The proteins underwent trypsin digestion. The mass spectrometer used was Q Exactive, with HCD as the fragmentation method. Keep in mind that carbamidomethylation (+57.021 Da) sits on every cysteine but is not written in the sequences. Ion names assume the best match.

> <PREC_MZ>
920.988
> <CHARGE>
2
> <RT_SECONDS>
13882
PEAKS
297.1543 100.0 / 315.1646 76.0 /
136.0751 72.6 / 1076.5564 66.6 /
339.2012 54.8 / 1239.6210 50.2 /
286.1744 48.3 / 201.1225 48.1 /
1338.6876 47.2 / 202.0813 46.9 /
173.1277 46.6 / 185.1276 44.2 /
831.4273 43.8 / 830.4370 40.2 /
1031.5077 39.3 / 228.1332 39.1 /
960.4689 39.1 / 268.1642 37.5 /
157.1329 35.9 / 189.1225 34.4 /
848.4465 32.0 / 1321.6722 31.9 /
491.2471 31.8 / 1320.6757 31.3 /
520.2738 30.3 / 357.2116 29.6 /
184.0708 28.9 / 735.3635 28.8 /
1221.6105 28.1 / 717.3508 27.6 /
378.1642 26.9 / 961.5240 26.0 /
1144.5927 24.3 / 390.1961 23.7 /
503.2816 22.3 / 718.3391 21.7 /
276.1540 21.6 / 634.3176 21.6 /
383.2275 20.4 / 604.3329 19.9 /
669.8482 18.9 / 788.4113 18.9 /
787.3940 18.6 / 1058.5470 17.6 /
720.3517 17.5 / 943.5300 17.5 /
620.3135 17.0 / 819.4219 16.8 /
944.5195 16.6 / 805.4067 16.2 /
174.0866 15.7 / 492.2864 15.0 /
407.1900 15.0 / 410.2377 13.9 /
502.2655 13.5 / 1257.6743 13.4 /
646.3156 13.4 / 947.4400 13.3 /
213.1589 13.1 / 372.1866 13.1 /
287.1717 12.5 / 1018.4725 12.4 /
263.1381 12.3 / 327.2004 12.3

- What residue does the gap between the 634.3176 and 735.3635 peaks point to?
  Spacing 101.0459 -> threonine (T), residue mass 101.0477.

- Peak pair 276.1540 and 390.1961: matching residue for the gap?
  The spacing comes out at 114.0421. That corresponds to asparagine (N), residue mass 114.0429.

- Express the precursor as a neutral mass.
  In daltons, 1839.961, from (m/z − 1.00728) × 2.

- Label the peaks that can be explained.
  297.1543  internal-INS-H2O
315.1646  internal-INS
136.0751  imm. Y
1076.5564  b10
339.2012  b4-H2O
1239.6210  b11
286.1744  b3
201.1225  internal-SL
1338.6876  b12
202.0813  internal-NS
173.1277  internal-SL-CO
185.1276  b2
831.4273  b8-NH3
830.4370  b8-H2O
228.1332  internal-IN
268.1642  b3-H2O
157.1329  a2
189.1225  y2
848.4465  b8
1321.6722  b12-NH3
491.2471  internal-LDYV
1320.6757  b12-H2O
520.2738  b5
357.2116  b4
184.0708  internal-NS-H2O
735.3635  b7
1221.6105  b11-H2O
717.3508  b7-H2O
378.1642  internal-DYV
961.5240  b9
390.1961  y4
503.2816  y5
718.3391  b7-NH3
276.1540  y3
634.3176  b6
1058.5470  b10-H2O
174.0866  internal-NS-CO
502.2655  b5-H2O
213.1589  internal-VI
372.1866  y4-H2O
263.1381  internal-YV
327.2004  internal-VIN

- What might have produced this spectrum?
  ALTAYNTLLDYVINSLG
Assignment confidence: 0.99